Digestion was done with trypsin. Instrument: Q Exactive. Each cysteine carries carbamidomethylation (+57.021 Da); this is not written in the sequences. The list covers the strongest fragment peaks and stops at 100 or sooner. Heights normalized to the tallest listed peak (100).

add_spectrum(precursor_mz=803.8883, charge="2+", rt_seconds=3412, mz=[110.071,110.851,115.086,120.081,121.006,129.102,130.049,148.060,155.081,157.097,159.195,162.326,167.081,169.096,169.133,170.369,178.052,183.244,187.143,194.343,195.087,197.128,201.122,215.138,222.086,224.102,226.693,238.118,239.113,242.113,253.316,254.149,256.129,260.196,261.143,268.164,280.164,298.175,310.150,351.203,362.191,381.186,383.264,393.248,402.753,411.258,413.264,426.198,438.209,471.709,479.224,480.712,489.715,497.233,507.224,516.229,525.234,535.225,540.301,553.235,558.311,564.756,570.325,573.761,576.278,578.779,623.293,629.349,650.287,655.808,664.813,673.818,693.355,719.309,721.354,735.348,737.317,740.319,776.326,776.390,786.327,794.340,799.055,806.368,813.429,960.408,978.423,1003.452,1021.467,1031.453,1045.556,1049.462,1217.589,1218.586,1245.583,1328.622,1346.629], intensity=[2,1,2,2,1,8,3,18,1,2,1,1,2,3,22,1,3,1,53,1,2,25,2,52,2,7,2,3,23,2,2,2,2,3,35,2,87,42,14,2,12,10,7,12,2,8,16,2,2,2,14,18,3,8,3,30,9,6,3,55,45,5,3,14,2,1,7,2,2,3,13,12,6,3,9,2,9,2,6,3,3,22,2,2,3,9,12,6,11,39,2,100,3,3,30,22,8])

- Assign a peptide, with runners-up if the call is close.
  THAAGDPSGPSAPVTIE
Probability: 0.99

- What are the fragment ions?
  110.071: immonium H; 130.049: y1-H2O; 148.060: y1; 155.081: internal-GP; 169.096: internal-AP; 169.133: internal-PV-CO; 187.143: internal-TI-CO; 197.128: internal-PV; 201.122: internal-VT; 215.138: internal-TI; 224.102: internal-PSG-H2O; 238.118: internal-PSA-H2O; 239.113: b2; 242.113: internal-PSG; 256.129: internal-PSA; 261.143: y2; 268.164: internal-APV; 280.164: internal-PVT-H2O; 298.175: internal-PVT; 310.150: b3; 362.191: y3; 381.186: b4; 411.258: internal-PVTI; 426.198: internal-PSGPS; 438.209: b5; 480.712: b11-H2O²⁺; 489.715: b11²⁺; 497.233: internal-PSGPSA; 516.229: b12-H2O²⁺; 525.234: b12²⁺; 535.225: b6-H2O; 540.301: y5-H2O; 553.235: b6; 558.311: y5; 564.756: b13-H2O²⁺; 573.761: b13²⁺; 623.293: b14²⁺; 629.349: y6; 650.287: b7; 664.813: b15-H2O²⁺; 673.818: b15²⁺; 719.309: b8-H2O; 721.354: b16-H2O²⁺; 737.317: b8; 776.326: b9-H2O; 794.340: b9; 813.429: y8; 960.408: b11-H2O; 978.423: b11; 1021.467: a12; 1031.453: b12-H2O; 1049.462: b12; 1217.589: a14; 1218.586: a14+i; 1245.583: b14; 1328.622: b15-H2O; 1346.629: b15

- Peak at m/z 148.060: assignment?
  m/z: 148.060 | Ion: y1 | Description: the last residue (E), charge 1+